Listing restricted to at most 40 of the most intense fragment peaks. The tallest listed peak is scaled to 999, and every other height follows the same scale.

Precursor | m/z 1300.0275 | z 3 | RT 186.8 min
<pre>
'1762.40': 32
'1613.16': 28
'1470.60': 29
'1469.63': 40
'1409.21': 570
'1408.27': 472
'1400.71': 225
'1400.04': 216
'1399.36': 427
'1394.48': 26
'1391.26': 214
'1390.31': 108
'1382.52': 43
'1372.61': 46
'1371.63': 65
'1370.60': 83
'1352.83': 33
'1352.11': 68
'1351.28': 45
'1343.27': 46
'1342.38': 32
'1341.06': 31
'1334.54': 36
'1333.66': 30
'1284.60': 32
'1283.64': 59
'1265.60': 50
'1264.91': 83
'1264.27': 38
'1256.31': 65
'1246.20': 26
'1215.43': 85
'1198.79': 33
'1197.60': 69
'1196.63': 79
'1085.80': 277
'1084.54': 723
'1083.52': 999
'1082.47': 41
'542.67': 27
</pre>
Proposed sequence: NAPTPQEFK(tmt)EGEDAVIVC(cam)DVVSSLPPTIIWK(tmt) (tentative, 60%)
Assignments:
mz,ion
1083.52,y7
1196.63,y8
1283.64,y9
1370.60,y10
1469.63,y11
1264.27,y21^2+
1371.63,b10
1215.43,b20^2+
1264.91,b21^2+
1408.27,b24^2+
1265.60,y9-H2O
1352.83,y10-H2O
1399.36,b24-H2O^2+
1400.04,b24-NH3^2+
1400.71,a11
1084.54,y7 13C
1197.60,y8 13C
1284.60,y9 13C
1372.61,b10 13C
1470.60,y11 13C

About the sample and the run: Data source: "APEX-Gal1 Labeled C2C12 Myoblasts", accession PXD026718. The analysed material came from Mus musculus. Recorded for this sample: strain: C2C12; material: myoblast cells; treatment: APEX-galectin-1 proximity labeling; extract: streptavidin enrichment of biotinylated proteins. The sample was digested using trypsin. Spectra from Orbitrap Fusion, fragmentation method CID. Fragment masses are of low resolution, good to about 0.5 m/z.